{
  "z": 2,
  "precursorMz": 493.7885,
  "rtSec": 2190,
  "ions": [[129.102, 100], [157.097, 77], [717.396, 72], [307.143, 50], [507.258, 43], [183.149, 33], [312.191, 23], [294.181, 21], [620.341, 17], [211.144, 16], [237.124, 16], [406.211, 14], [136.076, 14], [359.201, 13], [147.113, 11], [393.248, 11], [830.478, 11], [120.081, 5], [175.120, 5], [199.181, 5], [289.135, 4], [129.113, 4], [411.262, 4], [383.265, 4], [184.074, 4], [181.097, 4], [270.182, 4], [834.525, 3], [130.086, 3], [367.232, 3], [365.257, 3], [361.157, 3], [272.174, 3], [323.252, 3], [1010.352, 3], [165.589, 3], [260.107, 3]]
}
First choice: (+43.01)-ILPLTVC(+57.02)K [0.90]
PTMs: carbamylation on the N-terminus and carbamidomethylation on C7
Error: -0.6 ppm
Share of listed intensity explained: 85%
Bond coverage: 7 of 7
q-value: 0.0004
Protein match: Complement component C7 (C7, P10643)
Organism: Homo sapiens
Assigned peaks: 129.102 -> a1; 130.086 -> y1-NH3; 147.113 -> y1; 157.097 -> b1; 183.149 -> int. LP-CO; 211.144 -> int. LP; 260.107 -> int. VC(+57.02); 270.182 -> b2; 289.135 -> y2-H2O; 294.181 -> int. PLT-H2O; 307.143 -> y2; 312.191 -> int. PLT; 359.201 -> y6^2; 367.232 -> b3; 406.211 -> y3; 411.262 -> int. PLTV; 507.258 -> y4; 620.341 -> y5; 717.396 -> y6; 830.478 -> y7

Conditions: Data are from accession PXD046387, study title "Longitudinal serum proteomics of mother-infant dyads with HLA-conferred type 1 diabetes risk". Source organism: Homo sapiens. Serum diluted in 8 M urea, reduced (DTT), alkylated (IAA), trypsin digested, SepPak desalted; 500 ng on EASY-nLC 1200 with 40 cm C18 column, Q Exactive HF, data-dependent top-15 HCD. Digest: trypsin. The peptide ions were fragmented by HCD; the mass spectrometer was Q Exactive HF.